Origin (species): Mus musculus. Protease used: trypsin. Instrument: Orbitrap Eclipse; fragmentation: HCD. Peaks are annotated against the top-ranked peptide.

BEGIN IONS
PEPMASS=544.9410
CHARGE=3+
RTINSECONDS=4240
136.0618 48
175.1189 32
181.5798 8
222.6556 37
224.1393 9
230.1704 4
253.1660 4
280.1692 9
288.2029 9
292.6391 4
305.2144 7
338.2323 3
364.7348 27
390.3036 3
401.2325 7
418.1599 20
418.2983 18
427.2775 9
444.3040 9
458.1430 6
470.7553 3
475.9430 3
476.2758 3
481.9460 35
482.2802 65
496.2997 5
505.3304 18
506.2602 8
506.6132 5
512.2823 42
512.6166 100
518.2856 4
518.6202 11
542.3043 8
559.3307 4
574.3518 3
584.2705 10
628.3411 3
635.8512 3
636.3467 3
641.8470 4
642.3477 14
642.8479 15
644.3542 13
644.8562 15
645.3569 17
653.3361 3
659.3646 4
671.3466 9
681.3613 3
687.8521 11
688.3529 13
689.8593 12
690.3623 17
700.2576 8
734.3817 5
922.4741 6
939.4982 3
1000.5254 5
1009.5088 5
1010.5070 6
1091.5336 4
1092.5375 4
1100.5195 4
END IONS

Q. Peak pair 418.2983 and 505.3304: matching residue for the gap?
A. The gap comes to 87.0321. The residue that fits is serine (S), residue mass 87.0320.

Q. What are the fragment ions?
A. 175.12 is y1, 444.30 is y3, 222.66 is y3^2, 559.33 is y4, 280.17 is y4^2, 401.23 is y6^2, 418.30 is b1, 505.33 is b2, 427.28 is y3-NH3, 542.30 is y4-NH3, 671.35 is y5-NH3, 734.38 is b4-H3PO4, 1091.53 is b7-H3PO4, 390.30 is a1, 512.28 is p-H3PO4^3, 305.21 is tag ion, 1092.54 is b7-H3PO4 isotope

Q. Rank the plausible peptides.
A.
1. (tmtpro)-LSC(cam)S(ph)LEDLRR, probability 98%